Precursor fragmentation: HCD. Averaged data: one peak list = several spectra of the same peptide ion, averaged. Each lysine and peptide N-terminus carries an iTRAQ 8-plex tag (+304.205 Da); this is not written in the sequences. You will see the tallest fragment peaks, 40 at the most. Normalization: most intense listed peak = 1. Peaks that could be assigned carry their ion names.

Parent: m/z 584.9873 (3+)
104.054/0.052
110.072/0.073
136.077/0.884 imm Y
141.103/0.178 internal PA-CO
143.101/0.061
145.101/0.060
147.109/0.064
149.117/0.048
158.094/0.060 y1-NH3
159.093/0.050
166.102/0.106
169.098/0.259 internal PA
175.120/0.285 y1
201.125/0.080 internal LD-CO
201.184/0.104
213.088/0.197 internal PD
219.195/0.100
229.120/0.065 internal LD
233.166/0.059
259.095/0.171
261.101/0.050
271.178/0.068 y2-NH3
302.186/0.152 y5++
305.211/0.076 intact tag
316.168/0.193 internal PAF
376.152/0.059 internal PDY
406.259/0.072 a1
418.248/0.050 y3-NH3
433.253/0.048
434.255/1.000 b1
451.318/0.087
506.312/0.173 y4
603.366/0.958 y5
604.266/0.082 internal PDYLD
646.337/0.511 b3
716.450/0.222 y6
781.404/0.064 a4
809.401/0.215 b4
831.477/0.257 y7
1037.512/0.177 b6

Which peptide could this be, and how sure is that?
EPDYLDIPAFLR, high, 99%

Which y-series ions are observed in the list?
y1, y4, y5, y6 and y7.

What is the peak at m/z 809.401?
The peak at m/z 809.401 belongs to b4, i.e. the first 4 residues (EPDY), charge 1+.